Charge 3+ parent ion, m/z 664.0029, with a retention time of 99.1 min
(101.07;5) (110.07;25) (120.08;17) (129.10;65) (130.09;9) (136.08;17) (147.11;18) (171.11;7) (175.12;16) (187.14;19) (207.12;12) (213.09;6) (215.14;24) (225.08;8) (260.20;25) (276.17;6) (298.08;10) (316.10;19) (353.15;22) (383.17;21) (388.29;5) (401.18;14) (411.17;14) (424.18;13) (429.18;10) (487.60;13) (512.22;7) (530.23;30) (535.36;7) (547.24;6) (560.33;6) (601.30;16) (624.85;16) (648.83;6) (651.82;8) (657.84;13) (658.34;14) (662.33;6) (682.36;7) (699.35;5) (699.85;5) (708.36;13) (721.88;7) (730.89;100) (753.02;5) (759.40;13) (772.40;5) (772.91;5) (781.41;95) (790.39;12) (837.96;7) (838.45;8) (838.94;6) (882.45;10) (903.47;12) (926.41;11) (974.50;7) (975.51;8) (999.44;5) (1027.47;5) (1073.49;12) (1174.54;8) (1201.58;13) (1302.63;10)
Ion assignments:
147.11: y_1
260.20: y_2
388.29: y_3
535.36: y_4
560.33: y_9(2+)
624.85: y_10(2+)
682.36: y_11(2+)
730.89: y_12(2+)
781.41: y_13(2+)
837.96: y_14(2+)
316.10: b_3
429.18: b_4
530.23: b_5
129.10: y_1-H2O
130.09: y_1-NH3
721.88: y_12-H2O(2+)
772.40: y_13-H2O(2+)
772.91: y_13-NH3(2+)
298.08: b_3-H2O
411.17: b_4-H2O
512.22: b_5-H2O
401.18: a_4
187.14: int TI-CO
213.09: int PD
215.14: int TI
276.17: int FK
120.08: imm F
838.45: y_14(2+) iso1
Sequence: C(+39.99)ATITPDEARVEEFKLK, 0.70; or none of these, 0.30

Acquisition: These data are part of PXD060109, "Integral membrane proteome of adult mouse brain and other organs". organism=Mus musculus. Sample conditions: genotype: wild type; material: heart; extract: integral membrane fraction (carbonate-extracted); time: adult. The protease here was trypsin.